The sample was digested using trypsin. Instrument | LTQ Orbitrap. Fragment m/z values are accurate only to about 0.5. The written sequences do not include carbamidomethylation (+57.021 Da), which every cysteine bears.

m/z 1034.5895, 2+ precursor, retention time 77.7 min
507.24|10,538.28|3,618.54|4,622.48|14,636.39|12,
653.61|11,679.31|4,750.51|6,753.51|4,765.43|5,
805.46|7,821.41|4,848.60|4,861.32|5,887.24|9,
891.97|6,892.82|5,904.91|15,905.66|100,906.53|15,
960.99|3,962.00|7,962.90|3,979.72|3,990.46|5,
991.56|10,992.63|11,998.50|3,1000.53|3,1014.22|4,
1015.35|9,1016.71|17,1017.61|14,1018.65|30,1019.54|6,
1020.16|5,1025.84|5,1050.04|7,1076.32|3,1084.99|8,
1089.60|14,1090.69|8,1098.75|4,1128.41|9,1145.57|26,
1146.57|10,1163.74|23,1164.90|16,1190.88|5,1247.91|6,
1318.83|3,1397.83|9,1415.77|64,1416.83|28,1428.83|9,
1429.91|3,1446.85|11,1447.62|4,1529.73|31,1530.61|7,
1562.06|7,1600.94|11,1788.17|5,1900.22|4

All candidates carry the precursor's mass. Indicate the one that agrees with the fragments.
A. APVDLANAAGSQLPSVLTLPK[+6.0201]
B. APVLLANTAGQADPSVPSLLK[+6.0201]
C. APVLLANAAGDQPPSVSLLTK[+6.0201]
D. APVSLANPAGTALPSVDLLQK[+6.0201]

Candidate D.

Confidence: confident, 99%
Fragment matches: 507.24 is y4; 622.48 is y5; 636.39 is b7-NH3; 653.61 is b7; 750.51 is b8; 765.43 is y15++; 821.41 is b9; 905.66 is y8; 906.53 is y8 13C; 979.72 is b11; 1000.53 is y9-H2O; 1018.65 is y9; 1019.54 is y9 13C; 1025.84 is p-H2O++; 1089.60 is y10; 1090.69 is y10 13C; 1145.57 is b13-H2O; 1146.57 is b13-H2O 13C; 1163.74 is b13; 1164.90 is b13 13C; 1190.88 is y11; 1247.91 is y12; 1318.83 is y13; 1397.83 is y14-H2O; 1415.77 is y14; 1416.83 is y14 13C; 1428.83 is b16-H2O; 1446.85 is b16; 1529.73 is y15; 1530.61 is y15 13C; 1562.06 is b17; 1600.94 is y16; 1788.17 is b19; 1900.22 is y19